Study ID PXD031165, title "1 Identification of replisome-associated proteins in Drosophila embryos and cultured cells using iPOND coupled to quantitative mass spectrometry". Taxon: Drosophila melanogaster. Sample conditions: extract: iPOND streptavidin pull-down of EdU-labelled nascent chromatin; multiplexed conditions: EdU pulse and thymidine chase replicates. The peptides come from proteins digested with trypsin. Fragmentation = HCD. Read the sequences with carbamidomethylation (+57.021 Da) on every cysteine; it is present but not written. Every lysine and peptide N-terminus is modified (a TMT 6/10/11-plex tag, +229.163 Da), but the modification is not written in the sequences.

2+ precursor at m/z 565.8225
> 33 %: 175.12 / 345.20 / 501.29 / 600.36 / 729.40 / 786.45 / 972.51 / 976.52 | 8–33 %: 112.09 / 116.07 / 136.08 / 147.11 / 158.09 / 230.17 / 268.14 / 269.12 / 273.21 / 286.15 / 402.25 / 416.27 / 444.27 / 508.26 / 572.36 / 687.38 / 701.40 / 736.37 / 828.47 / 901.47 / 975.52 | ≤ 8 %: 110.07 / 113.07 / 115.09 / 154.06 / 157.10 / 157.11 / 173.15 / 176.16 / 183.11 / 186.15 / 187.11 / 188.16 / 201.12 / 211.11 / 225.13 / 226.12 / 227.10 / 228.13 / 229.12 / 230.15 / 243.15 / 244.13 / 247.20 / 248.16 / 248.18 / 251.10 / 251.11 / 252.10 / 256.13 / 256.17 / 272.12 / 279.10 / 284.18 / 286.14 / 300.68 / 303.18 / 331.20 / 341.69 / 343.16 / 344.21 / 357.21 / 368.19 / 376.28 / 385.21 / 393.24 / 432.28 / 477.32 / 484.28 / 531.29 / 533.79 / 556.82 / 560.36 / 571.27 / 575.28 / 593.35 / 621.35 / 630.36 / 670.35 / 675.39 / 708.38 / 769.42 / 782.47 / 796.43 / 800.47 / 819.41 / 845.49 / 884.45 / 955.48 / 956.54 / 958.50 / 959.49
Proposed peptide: DVGVEVQR
Estimated confidence: 99%
Modifications: only the fixed ones
Calculated monoisotopic mass: 1129.6294 Da
Precursor error: +0.9 ppm
Matched intensity: 62%
Backbone bonds with an ion: 7 of 7
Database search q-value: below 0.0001
From protein: aldehyde dehydrogenase (NAD(+)) (Aldh7A1, Q8SXQ1)
Protein's organism: Drosophila melanogaster
Residues the ladder does not order: none
Ions assigned: 112.09 is immonium R-NH3 | 157.10 is internal VG | 157.11 is y1-H2O | 158.09 is y1-NH3 | 175.12 is y1 | 201.12 is internal VE-CO | 211.11 is internal VE-H2O | 228.13 is internal VQ | 229.12 is internal VE | 230.17 is whole tag | 256.17 is internal VGV | 286.14 is internal GVE | 286.15 is y2-NH3 | 303.18 is y2 | 345.20 is b1 | 385.21 is internal VGVE | 402.25 is y3 | 416.27 is a2 | 444.27 is b2 | 501.29 is b3 | 531.29 is y4 | 556.82 is precursor-H2O++ | 572.36 is a4 | 600.36 is b4 | 630.36 is y5 | 670.35 is y6-NH3 | 687.38 is y6 | 701.40 is a5 | 729.40 is b5 | 769.42 is y7-NH3 | 786.45 is y7 | 800.47 is a6 | 828.47 is b6